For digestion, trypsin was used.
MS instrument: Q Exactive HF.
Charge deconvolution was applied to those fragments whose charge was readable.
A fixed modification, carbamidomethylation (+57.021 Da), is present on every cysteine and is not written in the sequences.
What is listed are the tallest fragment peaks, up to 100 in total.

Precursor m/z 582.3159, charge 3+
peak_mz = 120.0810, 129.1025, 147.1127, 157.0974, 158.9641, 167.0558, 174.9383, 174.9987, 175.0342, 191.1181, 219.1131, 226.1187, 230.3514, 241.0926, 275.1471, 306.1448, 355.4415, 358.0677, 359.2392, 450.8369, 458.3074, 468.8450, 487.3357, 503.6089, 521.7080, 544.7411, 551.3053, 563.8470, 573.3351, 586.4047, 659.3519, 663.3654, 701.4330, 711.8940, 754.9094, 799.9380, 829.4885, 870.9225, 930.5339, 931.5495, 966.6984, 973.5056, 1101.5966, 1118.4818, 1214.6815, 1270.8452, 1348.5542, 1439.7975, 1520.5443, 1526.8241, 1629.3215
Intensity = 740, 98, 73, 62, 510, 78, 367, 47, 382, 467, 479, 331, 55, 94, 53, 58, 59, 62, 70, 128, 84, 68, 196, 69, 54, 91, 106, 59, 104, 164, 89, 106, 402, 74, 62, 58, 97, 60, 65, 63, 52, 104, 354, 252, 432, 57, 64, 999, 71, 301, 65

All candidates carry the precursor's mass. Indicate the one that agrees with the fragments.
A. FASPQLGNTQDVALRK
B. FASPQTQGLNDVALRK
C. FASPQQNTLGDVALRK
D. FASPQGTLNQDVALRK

Answer: A

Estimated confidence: very high, 99%
Fragment annotation: 1439.7975: y13 | 120.0810: immonium F | 219.1131: b2 | 191.1181: a2 | 1214.6815: y11 | 701.4330: y6 | 1101.5966: y10 | 226.1187: int. PQ | 1526.8241: y14 | 487.3357: y4 | 586.4047: y5 | 551.3053: y10++ | 663.3654: y12-NH3++ | 129.1025: y1-H2O | 829.4885: y7 | 711.8940: y13-NH3++ | 147.1127: y1 | 930.5339: y8 | 754.9094: y14-H2O++ | 306.1448: b3